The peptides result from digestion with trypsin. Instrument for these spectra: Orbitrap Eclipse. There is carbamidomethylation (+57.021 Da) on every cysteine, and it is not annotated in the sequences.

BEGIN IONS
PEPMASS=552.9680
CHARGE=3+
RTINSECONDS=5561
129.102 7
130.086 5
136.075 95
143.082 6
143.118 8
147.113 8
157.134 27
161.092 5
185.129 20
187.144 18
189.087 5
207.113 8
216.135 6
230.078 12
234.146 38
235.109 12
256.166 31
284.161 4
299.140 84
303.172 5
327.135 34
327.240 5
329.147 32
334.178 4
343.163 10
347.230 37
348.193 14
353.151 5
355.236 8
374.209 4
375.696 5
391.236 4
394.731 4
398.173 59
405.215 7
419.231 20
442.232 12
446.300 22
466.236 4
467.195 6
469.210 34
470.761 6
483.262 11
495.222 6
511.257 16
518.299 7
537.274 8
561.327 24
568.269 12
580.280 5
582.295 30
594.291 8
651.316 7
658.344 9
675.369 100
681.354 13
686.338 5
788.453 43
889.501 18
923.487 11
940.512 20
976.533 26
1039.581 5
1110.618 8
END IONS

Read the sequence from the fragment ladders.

The precursor has m/z 552.9680 and charge 3+, which gives a neutral mass of 1655.882 Da.

y ions: C-terminus first, starting mass water plus a proton (19.018):
y1 147.113: +128.095 = K
y2 234.146: +87.033 = S
y3 347.230: +113.084 = L/I
y4 446.300: +99.070 = V
y5 561.327: +115.027 = D
y6 675.369: +114.042 = N
y7 788.453: +113.084 = L/I
y8 889.501: +101.048 = T
y9 976.533: +87.032 = S
Final y -> MH+: 680.36 = a stretch that the mass alone does not identify

b series read N-terminus first; origin at a proton (1.007):
b2 327.135: +326.128 = perhaps Y + Y
b3 398.173: +71.038 = A
b4 511.257: +113.084 = L/I
b5 582.295: +71.038 = A

Across the two ladders, b 582.295 to the complement of y 976.533: 99.07 = V

Partial sequence: [326.128]ALAVSTLNDVLSK. L stands for leucine or isoleucine, which have the same mass.

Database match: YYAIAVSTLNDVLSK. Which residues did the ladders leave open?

326.128: YY, 326.127 by calculation
The whole peptide comes to 1655.877 Da, against 1655.882 measured.

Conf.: confident, 99%
Assigned peaks:
147.113 → y1
234.146 → y2
347.230 → y3
446.300 → y4
561.327 → y5
675.369 → y6
788.453 → y7
394.731 → y7²⁺
889.501 → y8
976.533 → y9
327.135 → b2
398.173 → b3
511.257 → b4
582.295 → b5
129.102 → y1-H2O
130.086 → y1-NH3
216.135 → y2-H2O
658.344 → y6-NH3
299.140 → a2
483.262 → a4
157.134 → internal AI-CO
161.092 → internal ST-CO
185.129 → internal AI
189.087 → internal ST
207.113 → internal YA-CO
230.078 → internal ND
235.109 → internal YA
256.166 → internal AIA
329.147 → internal NDV
343.163 → internal LND
348.193 → internal YAI
355.236 → internal AIAV
419.231 → internal YAIA
442.232 → internal LNDV
136.075 → imm Y